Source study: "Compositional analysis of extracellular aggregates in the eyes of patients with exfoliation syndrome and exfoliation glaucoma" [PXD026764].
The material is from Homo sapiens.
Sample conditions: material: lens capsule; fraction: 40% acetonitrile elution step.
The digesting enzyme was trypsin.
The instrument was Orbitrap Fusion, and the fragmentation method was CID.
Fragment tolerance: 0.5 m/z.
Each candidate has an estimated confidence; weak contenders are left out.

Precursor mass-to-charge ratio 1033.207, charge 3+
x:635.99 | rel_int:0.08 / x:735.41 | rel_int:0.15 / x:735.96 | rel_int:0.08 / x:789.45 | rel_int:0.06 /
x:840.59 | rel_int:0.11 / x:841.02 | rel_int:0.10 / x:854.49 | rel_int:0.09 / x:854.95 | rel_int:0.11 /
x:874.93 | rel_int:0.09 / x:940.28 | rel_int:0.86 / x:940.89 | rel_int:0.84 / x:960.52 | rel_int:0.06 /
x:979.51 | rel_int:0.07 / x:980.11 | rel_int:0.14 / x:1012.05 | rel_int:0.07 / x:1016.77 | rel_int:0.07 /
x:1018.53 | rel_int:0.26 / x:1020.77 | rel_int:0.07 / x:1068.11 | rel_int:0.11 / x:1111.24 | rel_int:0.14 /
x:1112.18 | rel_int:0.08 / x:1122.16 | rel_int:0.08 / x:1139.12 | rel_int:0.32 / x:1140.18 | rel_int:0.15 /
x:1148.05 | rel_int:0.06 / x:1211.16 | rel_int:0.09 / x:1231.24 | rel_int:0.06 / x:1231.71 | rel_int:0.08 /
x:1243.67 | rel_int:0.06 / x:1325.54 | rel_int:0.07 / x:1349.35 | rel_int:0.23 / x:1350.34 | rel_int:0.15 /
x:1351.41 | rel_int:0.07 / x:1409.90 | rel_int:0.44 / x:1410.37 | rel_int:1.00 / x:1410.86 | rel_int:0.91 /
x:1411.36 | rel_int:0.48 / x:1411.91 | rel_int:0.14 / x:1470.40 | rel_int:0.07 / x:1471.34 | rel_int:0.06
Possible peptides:
1. (tmt)-SYWLSTTAPLPMMPVAEDEIK(tmt)PY [toss-up]
Precursor neutral mass: 3096.599 Da
Labelled peaks: b21²⁺ (1410.37); b8 (1139.12); b10 (1349.35); b8+i (1140.18); b10+i (1350.34); y15²⁺ (980.11); a8 (1111.24); b7 (1068.11); b13²⁺ (854.95); y13²⁺ (874.93); y3 (635.99); y7 (1122.16); b20²⁺ (1231.24)